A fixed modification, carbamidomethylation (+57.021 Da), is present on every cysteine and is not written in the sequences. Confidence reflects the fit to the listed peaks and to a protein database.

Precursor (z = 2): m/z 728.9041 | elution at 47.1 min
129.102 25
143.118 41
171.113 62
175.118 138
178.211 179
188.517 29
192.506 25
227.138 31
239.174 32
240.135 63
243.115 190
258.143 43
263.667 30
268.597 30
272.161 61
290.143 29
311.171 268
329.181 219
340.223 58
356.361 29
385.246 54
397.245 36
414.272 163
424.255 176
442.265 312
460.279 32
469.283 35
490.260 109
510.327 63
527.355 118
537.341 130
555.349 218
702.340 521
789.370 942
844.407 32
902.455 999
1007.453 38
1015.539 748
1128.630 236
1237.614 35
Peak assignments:
175.118 → y1
290.143 → y2
490.260 → y4
702.340 → y6
789.370 → y7
902.455 → y8
1015.539 → y9
1128.630 → y10
171.113 → b2
258.143 → b3
329.181 → b4
442.265 → b5
555.349 → b6
240.135 → b3-H2O
311.171 → b4-H2O
424.255 → b5-H2O
537.341 → b6-H2O
143.118 → a2
414.272 → a5
527.355 → a6
272.161 → int(ISA)
385.246 → int(ISAL)
Match: GISALLLSPDVTDR
Probability correct: 0.99
Mods: none
Precursor error: +0.2 ppm
Cleavages seen: 10 of 13
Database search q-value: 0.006
Neutral mass: 1455.794 Da

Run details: Conditions of this sample: run type: standard; material: synthetic tryptic peptide pool. Data were collected with HCD fragmentation on Orbitrap Fusion ETD. Sample: chemically synthesised peptides.